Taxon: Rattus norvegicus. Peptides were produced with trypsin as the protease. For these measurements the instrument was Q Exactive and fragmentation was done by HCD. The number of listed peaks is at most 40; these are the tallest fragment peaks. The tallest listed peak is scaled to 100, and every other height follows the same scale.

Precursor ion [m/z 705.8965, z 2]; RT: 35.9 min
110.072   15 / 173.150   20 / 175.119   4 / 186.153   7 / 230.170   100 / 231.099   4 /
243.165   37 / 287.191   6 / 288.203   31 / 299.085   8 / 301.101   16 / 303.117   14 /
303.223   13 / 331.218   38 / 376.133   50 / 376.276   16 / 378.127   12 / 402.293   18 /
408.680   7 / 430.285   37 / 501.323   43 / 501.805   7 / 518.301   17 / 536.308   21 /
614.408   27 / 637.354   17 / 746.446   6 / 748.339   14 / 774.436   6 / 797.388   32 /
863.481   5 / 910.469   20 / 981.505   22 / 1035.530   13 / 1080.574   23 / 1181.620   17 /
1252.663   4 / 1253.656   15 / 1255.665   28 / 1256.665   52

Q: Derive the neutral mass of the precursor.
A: By the relation M = (m/z − 1.00728) × 2, M is 1409.778 Da.

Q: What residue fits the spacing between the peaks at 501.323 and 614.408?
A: Between the peaks lies a gap of 113.085, matching leucine or isoleucine (L/I), for which the residue mass is 113.084.

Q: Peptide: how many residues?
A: 8 residues in total.

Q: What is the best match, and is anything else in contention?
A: (tmt)-TVALC(cam)TC(cam)K(tmt)
Est. probability: 99%

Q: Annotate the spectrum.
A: 230.170 (tag ion) | 501.323 (b3) | 331.218 (b1) | 430.285 (b2) | 797.388 (y4) | 614.408 (b4) | 1080.574 (y7) | 981.505 (y6) | 536.308 (y2) | 910.469 (y5) | 402.293 (a2) | 637.354 (y3) | 376.276 (y1) | 303.223 (a1) | 774.436 (b5) | 746.446 (a5)

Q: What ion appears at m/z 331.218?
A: The signal at m/z 331.218 corresponds to b1, namely the first residue (T), charge 1+.

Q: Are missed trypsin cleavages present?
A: Zero missed sites.

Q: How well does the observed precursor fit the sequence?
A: The deviation from the calculated m/z of 705.8961 is +0.6 ppm.

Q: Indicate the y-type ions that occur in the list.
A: y1, y2, y3, y4, y5, y6 and y7.